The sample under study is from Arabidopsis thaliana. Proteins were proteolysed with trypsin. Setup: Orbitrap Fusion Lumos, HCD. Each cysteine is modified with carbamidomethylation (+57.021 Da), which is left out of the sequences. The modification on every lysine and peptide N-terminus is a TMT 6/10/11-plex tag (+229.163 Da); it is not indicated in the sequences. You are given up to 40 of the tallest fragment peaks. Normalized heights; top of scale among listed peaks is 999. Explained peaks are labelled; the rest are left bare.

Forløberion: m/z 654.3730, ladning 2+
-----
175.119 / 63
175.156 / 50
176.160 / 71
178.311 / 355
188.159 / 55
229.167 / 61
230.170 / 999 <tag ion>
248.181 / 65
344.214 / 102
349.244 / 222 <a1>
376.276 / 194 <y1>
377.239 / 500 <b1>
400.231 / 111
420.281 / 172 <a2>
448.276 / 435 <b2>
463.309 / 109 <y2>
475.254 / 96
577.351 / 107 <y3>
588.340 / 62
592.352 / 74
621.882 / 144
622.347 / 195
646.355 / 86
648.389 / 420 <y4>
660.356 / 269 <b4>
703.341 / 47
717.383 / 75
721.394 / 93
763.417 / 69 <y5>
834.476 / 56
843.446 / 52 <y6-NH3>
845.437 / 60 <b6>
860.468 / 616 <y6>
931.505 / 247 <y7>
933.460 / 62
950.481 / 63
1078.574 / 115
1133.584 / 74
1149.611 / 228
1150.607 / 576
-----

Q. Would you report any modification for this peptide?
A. No.

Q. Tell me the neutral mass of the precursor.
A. Mass (neutral) 1306.731 Da, computed as (m/z − 1.00728) × 2.

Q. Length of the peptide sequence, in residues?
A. 8 residues long.

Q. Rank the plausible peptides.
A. FAPDANSK
Conf.: near certain
Alternatives: none found

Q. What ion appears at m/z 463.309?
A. The identity of the m/z 463.309 peak is y2: the last 2 residues (SK), charge 1+.